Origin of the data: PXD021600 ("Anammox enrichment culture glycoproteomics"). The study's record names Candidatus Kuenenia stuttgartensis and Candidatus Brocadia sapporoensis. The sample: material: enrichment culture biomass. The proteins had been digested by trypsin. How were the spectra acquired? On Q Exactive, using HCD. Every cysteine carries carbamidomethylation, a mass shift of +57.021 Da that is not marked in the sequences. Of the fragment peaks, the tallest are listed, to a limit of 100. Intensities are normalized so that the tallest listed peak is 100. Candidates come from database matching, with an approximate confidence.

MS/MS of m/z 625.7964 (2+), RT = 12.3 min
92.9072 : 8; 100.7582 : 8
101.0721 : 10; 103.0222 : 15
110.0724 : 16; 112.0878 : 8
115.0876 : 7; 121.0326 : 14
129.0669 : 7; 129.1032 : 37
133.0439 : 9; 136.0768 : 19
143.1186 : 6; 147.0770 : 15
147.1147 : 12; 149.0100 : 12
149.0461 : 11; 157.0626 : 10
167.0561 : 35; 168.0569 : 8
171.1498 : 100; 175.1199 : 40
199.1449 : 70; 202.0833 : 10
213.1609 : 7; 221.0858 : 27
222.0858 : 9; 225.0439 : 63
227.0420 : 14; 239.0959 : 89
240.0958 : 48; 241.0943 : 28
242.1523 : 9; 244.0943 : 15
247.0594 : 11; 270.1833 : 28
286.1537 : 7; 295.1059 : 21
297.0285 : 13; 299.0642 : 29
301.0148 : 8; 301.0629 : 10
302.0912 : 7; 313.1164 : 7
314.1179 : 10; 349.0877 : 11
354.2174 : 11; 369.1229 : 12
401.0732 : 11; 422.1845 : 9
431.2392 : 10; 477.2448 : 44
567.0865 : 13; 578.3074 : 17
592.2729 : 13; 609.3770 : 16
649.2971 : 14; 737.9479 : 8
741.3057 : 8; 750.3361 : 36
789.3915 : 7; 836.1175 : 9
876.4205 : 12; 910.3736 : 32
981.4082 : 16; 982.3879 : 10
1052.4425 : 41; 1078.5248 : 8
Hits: {"VVAACTGDGGTSR": "confident, 99%"}
Formula: C48H83N17O20S | Calculated mass: 1249.5721 Da | Matched intensity: 35% | Cleavages seen: 8 of 12 | Measured neutral mass: 1249.578 Da | Order not shown by the fragments: G9-S12
Annotation: 112.0878: imm. R-17; 133.0439: imm. C(cam); 171.1498: a2; 175.1199: y1; 199.1449: b2; 242.1523: internal-VAA; 270.1833: b3; 477.2448: y5; 592.2729: y6; 649.2971: y7; 750.3361: y8; 910.3736: y9; 981.4082: y10; 1052.4425: y11